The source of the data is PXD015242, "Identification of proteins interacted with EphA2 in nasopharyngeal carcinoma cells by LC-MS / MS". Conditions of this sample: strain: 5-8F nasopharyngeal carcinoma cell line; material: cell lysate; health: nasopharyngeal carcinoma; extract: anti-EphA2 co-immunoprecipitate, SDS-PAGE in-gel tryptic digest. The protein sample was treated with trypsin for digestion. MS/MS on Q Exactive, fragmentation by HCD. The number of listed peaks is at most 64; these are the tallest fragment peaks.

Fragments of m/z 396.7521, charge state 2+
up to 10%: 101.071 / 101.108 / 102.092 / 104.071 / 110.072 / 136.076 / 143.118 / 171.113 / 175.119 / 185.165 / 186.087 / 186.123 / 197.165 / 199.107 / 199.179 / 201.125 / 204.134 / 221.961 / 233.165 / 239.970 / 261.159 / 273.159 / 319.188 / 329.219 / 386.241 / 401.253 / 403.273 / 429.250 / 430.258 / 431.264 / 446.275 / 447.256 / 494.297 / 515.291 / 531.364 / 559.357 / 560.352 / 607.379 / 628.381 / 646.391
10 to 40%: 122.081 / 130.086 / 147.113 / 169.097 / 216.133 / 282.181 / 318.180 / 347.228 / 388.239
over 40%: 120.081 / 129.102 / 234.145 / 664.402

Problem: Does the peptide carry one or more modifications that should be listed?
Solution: No reportable modification.

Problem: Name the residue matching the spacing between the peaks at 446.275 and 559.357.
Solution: Observed 113.082, residue mass 113.084, matched to leucine or isoleucine (L/I).

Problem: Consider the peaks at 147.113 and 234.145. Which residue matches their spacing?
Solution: Between the peaks lies a gap of 87.032, matching serine (S), for which the residue mass is 87.032.

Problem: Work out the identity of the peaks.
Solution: 101.108 = a1, 120.081 = imm(F), 129.102 = y1-H2O, 130.086 = y1-NH3, 147.113 = y1, 169.097 = b2-NH3, 186.123 = b2, 201.125 = int(LS), 216.133 = y2-H2O, 233.165 = int(FL-CO), 234.145 = y2, 261.159 = int(FL), 318.180 = int(GFL), 329.219 = y3-H2O, 347.228 = y3, 388.239 = parent-NH3++, 429.250 = b4-NH3, 431.264 = int(GFLL), 446.275 = b4, 531.364 = a5, 559.357 = b5, 607.379 = y5, 628.381 = b6-H2O, 646.391 = b6, 664.402 = y6

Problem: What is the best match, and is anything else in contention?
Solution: KGFLLSK [0.95]

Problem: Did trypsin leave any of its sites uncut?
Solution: 1, namely after K1.